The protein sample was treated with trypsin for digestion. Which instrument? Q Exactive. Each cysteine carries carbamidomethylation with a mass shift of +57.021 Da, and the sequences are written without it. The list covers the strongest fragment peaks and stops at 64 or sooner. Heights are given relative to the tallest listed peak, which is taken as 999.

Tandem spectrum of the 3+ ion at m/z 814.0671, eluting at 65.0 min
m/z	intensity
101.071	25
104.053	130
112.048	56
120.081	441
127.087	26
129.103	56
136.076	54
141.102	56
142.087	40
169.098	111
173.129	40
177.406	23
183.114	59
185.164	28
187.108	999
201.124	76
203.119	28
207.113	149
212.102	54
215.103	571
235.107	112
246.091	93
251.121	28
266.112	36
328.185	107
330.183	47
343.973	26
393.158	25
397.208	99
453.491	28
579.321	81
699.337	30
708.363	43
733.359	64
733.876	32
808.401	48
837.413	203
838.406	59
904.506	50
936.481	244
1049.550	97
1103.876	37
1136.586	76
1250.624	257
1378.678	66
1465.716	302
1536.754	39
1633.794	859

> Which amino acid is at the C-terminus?
It is lysine (K).

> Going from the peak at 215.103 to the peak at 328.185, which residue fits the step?
The step is 113.082; leucine or isoleucine (L/I) has residue mass 113.084 and matches it.

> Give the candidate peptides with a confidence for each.
DVLSFMNPASQNSLVEEFREK (0.99)

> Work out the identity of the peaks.
| m/z | ion |
|---|---|
| 101.071 | immonium Q |
| 104.053 | immonium M |
| 120.081 | immonium F |
| 129.103 | y1-H2O |
| 141.102 | internal PA-CO |
| 169.098 | internal PA |
| 187.108 | a2 |
| 207.113 | internal SF-CO |
| 212.102 | internal NP |
| 215.103 | b2 |
| 235.107 | internal SF |
| 246.091 | internal MN |
| 328.185 | b3 |
| 393.158 | internal FMN |
| 397.208 | b4-H2O |
| 579.321 | y4 |
| 708.363 | y5 |
| 733.359 | y12++ |
| 808.401 | prec-NH3+++ |
| 837.413 | y6 |
| 936.481 | y7 |
| 1049.550 | y8 |
| 1136.586 | y9 |
| 1250.624 | y10 |
| 1378.678 | y11 |
| 1465.716 | y12 |
| 1536.754 | y13 |
| 1633.794 | y14 |

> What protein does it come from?
Chemotaxis protein CheW (cheW-1, S6A3I6, Treponema pedis), residues 392 to 412.

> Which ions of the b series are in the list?
b2 and b3.

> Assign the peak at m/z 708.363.
It is y5 at m/z 708.363: the last 5 residues (EFREK), charge 1+.